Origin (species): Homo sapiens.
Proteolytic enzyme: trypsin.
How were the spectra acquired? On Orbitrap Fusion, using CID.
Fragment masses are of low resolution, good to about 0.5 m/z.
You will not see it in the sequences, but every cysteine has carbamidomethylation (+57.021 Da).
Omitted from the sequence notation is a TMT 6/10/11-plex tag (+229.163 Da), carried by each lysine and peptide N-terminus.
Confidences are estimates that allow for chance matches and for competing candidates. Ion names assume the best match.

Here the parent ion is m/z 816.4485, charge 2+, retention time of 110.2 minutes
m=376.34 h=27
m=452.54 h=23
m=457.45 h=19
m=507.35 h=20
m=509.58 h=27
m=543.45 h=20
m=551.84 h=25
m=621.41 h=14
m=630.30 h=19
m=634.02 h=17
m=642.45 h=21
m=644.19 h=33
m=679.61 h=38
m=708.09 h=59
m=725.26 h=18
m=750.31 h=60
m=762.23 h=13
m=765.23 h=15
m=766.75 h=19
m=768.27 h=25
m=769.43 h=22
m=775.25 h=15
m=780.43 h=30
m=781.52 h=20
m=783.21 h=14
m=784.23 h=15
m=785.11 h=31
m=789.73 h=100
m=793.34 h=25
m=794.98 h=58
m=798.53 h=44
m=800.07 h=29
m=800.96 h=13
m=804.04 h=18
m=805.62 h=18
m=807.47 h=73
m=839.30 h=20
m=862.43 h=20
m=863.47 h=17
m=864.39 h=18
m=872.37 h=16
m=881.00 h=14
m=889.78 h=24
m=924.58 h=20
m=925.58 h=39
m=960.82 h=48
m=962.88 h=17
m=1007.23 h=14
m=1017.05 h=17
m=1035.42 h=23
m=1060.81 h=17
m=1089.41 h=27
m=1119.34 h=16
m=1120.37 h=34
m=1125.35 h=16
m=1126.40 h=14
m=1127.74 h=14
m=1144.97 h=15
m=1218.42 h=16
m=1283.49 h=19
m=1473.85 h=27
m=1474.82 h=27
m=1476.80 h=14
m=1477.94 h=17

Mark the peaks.
y1 = 376.34 | y2 = 507.35 | b3 = 543.45 | y3 = 621.41 | b4 = 630.30 | y4-H2O = 750.31 | y4 = 768.27 | b5-H2O = 775.25 | b5 = 793.34 | p-H2O 2+ = 807.47 | y5 = 839.30 | b6 = 864.39 | y7 = 1089.41 | b8 = 1125.35 | b8 isotope = 1126.40 | y8 = 1218.42

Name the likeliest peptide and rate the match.
ALESYAFNMK (prob. 99%)

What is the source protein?
Heat shock 70 kDa protein 1-like (HSPA1L, P34931), residues 543 to 552 (shared; other genes: 1).

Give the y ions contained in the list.
y1, y2, y3, y4, y5, y7 and y8.

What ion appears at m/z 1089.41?
The annotation at m/z 1089.41 is y7, which stands for the last 7 residues (SYAFNMK), charge 1+.

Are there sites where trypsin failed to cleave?
None.